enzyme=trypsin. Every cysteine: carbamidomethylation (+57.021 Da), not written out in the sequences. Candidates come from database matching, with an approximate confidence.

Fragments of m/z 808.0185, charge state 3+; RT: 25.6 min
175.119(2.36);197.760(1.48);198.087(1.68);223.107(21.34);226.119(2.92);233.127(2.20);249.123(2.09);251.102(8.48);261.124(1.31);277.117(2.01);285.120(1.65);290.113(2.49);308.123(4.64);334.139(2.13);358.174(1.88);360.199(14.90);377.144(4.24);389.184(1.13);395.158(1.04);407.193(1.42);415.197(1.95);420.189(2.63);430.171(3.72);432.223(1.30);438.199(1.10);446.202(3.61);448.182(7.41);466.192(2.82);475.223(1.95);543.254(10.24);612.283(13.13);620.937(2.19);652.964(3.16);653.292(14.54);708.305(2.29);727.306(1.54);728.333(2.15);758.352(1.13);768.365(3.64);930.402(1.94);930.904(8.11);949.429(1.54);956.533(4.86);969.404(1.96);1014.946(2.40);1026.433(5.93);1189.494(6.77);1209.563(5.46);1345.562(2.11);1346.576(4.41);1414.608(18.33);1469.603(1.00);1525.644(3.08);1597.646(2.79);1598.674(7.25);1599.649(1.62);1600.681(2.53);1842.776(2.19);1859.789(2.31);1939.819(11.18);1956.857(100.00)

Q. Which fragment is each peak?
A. 175.119 [y1], 360.199 [y3], 475.223 [y4], 612.283 [y5], 727.306 [y6], 969.404 [y9], 1026.433 [y10], 1189.494 [y11], 1414.608 [y13], 1859.789 [y17], 930.402 [y17^2+], 1956.857 [y18], 251.102 [b2], 308.123 [b3], 395.158 [b4], 466.192 [b5], 1525.644 [y14-NH3], 1842.776 [y17-NH3], 1939.819 [y18-NH3], 290.113 [b3-H2O], 377.144 [b4-H2O], 448.182 [b5-H2O], 223.107 [a2], 438.199 [a5], 226.119 [QP internal], 233.127 [PY-CO internal], 261.124 [PY internal], 358.174 [PPY internal], 389.184 [PQY internal], 415.197 [PPYG internal], 446.202 [PYGQ internal], 543.254 [PPYGQ internal]

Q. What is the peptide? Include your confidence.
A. SYGSAPPYGQPQYGGGQDHDGQR
Certainty: very high, 99%